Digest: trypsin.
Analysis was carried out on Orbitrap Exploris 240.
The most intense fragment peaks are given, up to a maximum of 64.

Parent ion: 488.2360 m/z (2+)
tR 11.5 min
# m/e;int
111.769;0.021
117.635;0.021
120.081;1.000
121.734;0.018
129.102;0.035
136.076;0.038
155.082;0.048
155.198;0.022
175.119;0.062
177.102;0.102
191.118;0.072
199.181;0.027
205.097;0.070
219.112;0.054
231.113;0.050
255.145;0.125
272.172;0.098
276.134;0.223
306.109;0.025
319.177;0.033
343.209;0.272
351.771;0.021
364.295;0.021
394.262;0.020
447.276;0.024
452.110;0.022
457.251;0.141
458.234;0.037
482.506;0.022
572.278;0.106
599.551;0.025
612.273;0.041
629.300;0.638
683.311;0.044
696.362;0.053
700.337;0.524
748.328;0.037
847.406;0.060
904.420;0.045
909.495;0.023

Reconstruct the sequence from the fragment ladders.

Neutral mass 974.457 Da (precursor m/z 488.2360, 2+).

Reading from the C-terminal end, the y series starts at water plus a proton (19.018):
y1 175.119: +156.101 = R
y2 272.172: +97.053 = P
y3 343.209: +71.037 = A
y4 458.234: +115.025 = D
y5 572.278: +114.044 = N
y6 629.300: +57.022 = G
y7 700.337: +71.037 = A
y8 847.406: +147.069 = F
y9 904.420: +57.014 = G
Last y ion to whole peptide (MH+): 71.04 = A

Peptide matched to the spectrum: AGFAGNDAPR, computed mass 974.457 Da.

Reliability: 99%
Peak assignments: {"120.081": "F immonium", "175.119": "y1", "177.102": "internal-GF-CO", "191.118": "internal-FA-CO", "205.097": "internal-GF", "219.112": "internal-FA", "255.145": "y2-NH3", "272.172": "y2", "276.134": "b3", "343.209": "y3", "458.234": "y4", "572.278": "y5", "612.273": "y6-NH3", "629.300": "y6", "683.311": "y7-NH3", "700.337": "y7", "847.406": "y8", "904.420": "y9"}